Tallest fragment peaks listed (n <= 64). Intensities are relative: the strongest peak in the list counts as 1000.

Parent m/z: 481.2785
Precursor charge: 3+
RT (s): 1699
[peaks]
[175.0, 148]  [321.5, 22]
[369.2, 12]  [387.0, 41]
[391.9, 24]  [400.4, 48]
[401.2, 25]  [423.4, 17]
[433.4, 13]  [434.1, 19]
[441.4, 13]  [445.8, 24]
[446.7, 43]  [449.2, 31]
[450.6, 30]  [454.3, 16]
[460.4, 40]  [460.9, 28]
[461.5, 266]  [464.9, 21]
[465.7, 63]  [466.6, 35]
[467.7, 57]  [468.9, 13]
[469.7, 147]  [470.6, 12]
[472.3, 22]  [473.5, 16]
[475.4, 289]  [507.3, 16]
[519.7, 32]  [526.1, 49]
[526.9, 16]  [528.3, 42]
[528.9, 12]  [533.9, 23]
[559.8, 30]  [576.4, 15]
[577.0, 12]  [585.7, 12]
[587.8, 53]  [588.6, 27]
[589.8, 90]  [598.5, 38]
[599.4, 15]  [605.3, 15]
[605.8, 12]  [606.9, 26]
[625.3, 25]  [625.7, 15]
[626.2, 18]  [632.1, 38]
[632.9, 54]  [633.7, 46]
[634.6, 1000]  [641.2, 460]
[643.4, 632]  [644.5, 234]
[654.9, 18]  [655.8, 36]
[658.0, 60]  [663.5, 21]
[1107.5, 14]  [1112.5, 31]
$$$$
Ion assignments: y1 at 175.0, y3 at 387.0, y8 2+ at 469.7, b4 at 663.5, b7 2+ at 528.3, b9 2+ at 634.6, prec-H2O 3+ at 475.4
Sequence: [+304.2071]-SIASHVRPDR, 99%
Modifications: a TMTpro tag on the N-terminus
Molecular formula: C55[13C]7H105N19[15N]2O18
Theoretical neutral mass: 1440.8122 Da
Precursor error: +1.0 ppm
Protein: ATP-dependent RNA helicase DDX42 (Ddx42, Q810A7)
Position in protein: 423-432
Residues the ladder does not order: S1-I2, A3-S4, H5-R7, P8-D9

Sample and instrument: The sample was obtained from Mus musculus. The sample: material: retina; mixed conditions: nine mouse strains at 4, 12 and 18 months, both sexes, plus pooled carrier channel. The protease used was trypsin. Run on Orbitrap Eclipse, fragmented with CID. Fragment masses are of low resolution, good to about 0.5 m/z.